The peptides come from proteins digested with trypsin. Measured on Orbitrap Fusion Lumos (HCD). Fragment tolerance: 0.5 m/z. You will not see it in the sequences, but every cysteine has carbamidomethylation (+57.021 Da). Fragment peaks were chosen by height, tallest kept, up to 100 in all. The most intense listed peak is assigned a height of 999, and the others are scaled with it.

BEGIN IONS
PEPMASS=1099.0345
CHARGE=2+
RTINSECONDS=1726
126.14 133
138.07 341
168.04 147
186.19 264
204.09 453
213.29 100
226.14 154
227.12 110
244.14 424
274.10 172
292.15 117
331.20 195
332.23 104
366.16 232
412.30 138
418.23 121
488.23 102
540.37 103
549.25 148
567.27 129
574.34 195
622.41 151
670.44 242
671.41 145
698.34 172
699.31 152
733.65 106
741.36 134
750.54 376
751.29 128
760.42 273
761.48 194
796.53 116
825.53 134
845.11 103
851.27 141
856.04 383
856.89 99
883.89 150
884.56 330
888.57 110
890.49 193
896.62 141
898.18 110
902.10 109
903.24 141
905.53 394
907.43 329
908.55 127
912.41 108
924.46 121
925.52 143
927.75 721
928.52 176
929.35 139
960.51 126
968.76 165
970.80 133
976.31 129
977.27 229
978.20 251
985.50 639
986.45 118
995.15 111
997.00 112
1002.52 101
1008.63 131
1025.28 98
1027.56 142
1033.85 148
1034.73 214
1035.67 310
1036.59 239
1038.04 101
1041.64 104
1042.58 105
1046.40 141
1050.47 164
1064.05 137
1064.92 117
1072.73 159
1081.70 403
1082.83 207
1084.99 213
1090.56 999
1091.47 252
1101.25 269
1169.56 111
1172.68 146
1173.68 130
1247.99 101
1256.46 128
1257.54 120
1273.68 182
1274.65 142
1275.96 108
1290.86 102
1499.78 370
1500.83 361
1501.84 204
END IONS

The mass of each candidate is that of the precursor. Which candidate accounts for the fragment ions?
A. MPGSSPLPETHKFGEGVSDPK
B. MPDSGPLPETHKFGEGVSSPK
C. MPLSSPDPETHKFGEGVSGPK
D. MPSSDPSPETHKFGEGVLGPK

Answer B: MPDSGPLPETHKFGEGVSSPK. Per candidate, the matched b and y ions number 8 for A, 21 for B, 9 for C and 7 for D.

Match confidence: 0.99
Fragment assignments:
y2: 244.14
y3: 331.20
y4: 418.23
y6: 574.34
y8: 760.42
y9: 907.43
y10: 1035.67
y11: 1172.68
y12: 1273.68
y14: 1499.78
y14²⁺: 750.54
y18²⁺: 927.75
b5: 488.23
b7: 698.34
b9: 924.46
y2-H2O: 226.14
b6-H2O: 567.27
a7: 670.44
y9-NH3 or b17²⁺: 890.49
y9 M+1: 908.55
y10 M+1: 1036.59
y11 M+1: 1173.68
y12 M+1: 1274.65
y14 M+1: 1500.83